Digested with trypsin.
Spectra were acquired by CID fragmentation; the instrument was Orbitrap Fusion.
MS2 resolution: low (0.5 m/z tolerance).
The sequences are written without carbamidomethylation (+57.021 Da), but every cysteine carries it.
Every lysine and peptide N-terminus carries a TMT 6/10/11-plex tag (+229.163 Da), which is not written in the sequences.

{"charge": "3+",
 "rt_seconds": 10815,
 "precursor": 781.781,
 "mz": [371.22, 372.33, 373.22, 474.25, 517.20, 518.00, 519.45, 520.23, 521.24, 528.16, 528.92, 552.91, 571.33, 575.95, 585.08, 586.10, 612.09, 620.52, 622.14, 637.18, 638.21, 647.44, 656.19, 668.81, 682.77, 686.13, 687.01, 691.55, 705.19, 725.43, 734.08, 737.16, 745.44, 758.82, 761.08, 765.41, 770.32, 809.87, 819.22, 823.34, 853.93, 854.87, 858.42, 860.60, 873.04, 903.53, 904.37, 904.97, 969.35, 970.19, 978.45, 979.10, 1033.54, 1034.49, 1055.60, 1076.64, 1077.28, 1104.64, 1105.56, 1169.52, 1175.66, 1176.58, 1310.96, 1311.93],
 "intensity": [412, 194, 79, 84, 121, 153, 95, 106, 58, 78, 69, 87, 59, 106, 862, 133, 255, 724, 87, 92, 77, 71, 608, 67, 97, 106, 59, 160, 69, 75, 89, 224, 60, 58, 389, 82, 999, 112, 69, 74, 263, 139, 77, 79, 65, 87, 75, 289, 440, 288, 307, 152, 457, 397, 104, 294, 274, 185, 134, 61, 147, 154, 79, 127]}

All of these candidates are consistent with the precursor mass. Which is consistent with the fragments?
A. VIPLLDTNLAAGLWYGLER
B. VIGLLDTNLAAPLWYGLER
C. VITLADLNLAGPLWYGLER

Best fit: B
Matched ions (b and y): 4 for A, 13 for B and 8 for C.

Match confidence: 0.99
Fragment ions: y_4 at 474.25; y_5 at 637.18; y_6 at 823.34; y_8 at 1033.54; y_8²⁺ at 517.20; y_9 at 1104.64; y_9²⁺ at 552.91; y_10 at 1175.66; y_14²⁺ at 809.87; b_5 at 725.43; b_8 at 1055.60; b_9²⁺ at 585.08; b_10²⁺ at 620.52; b_11 at 1310.96; b_11²⁺ at 656.19; b_13²⁺ at 761.08; b_14²⁺ at 853.93; b_9-H2O²⁺ at 575.95; y_9+i at 1105.56